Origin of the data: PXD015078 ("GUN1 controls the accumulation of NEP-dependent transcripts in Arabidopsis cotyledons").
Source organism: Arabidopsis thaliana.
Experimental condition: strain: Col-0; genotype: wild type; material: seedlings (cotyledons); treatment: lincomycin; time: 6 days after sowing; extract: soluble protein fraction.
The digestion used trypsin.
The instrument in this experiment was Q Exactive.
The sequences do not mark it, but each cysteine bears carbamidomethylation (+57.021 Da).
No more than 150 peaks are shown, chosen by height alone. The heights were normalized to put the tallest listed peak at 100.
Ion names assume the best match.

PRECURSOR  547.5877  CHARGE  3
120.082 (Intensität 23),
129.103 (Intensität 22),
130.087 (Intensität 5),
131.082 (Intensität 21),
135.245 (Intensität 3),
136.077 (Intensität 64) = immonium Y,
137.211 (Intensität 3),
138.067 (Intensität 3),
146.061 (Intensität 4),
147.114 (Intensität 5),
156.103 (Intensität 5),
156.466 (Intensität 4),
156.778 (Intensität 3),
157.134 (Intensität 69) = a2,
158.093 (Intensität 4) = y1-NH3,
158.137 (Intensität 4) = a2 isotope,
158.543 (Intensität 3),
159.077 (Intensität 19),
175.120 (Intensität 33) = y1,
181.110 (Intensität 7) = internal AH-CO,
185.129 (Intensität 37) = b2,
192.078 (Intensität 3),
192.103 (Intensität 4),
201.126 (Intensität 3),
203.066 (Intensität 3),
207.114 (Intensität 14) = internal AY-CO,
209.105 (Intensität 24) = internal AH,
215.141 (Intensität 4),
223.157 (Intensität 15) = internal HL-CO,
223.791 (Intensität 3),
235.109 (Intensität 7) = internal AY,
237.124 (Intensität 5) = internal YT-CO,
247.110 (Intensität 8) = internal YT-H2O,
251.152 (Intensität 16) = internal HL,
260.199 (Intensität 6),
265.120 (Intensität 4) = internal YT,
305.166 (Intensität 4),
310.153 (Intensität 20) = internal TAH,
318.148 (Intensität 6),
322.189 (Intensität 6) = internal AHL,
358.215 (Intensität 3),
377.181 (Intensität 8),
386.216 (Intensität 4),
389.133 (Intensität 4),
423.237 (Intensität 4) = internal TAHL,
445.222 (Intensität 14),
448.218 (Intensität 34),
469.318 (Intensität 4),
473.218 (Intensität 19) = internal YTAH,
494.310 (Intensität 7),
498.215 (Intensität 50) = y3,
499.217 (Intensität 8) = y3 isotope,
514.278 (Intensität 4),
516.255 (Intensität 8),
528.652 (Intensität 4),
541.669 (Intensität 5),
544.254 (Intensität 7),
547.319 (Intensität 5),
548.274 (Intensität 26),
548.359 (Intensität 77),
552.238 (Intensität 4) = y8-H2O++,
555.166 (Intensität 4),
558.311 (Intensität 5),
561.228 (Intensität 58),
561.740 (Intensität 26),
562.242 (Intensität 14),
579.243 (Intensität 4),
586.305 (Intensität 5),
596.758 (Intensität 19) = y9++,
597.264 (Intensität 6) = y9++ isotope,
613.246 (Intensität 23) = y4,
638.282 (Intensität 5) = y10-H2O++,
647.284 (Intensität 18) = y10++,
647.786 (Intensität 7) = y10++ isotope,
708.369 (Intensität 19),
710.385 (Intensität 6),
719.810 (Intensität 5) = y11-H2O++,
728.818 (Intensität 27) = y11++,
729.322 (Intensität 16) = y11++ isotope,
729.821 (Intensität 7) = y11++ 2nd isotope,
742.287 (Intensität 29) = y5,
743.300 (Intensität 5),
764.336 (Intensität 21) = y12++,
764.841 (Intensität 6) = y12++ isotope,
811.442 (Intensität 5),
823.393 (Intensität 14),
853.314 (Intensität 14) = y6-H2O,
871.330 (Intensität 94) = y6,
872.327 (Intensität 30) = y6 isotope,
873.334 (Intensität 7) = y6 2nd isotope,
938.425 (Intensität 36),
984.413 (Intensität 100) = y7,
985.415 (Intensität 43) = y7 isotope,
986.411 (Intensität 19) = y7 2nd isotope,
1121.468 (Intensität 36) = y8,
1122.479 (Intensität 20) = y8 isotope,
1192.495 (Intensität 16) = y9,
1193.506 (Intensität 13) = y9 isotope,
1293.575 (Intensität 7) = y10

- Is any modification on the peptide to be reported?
  No, none.

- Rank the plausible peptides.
  LAYTAHLEEDYCR (confidence 0.99)

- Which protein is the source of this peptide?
  Histidine--tRNA ligase, cytoplasmic (At3g02760, F4IYF8), residues 306 to 318; it is shared, with other genes numbering 3.

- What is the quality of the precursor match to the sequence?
  Theoretical m/z 547.5840; mass error +6.8 ppm.

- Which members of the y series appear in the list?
  y1, y3, y4, y5, y6, y7, y8, y9, y10, y11 and y12.